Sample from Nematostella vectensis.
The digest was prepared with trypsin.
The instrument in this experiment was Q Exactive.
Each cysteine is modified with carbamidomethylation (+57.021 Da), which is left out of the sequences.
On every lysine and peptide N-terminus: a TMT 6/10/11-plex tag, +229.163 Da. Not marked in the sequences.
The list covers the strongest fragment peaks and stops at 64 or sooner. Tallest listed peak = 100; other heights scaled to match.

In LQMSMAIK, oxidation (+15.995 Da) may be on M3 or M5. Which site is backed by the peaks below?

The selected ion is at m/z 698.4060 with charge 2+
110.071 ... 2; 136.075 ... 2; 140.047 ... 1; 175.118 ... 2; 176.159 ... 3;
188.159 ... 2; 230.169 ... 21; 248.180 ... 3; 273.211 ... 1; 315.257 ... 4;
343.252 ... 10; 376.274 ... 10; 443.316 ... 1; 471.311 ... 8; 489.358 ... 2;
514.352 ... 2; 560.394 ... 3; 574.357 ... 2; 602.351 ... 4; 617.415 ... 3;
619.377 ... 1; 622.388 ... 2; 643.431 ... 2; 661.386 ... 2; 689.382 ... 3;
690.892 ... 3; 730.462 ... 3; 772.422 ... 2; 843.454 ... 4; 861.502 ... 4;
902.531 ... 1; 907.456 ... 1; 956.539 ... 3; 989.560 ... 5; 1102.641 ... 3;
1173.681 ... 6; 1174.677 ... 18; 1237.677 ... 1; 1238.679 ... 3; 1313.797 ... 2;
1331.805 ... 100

The modification is on M5: LQMSM[Oxidation]AIK. The ion evidence from b3 at 602.351 and b4 at 689.382 matches a modified M5 and not a modification on M3.

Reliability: confident
Ions assigned: 230.169 (whole tag) | 315.257 (a1) | 343.252 (b1) | 376.274 (y1) | 443.316 (a2) | 471.311 (b2) | 489.358 (y2) | 560.394 (y3) | 574.357 (a3) | 602.351 (b3) | 643.431 (y4-64) | 661.386 (a4) | 689.382 (b4) | 730.462 (y5-64) | 772.422 (b5-64) | 843.454 (b6-64) | 861.502 (y6-64) | 907.456 (b6) | 956.539 (b7-64) | 989.560 (y7-64)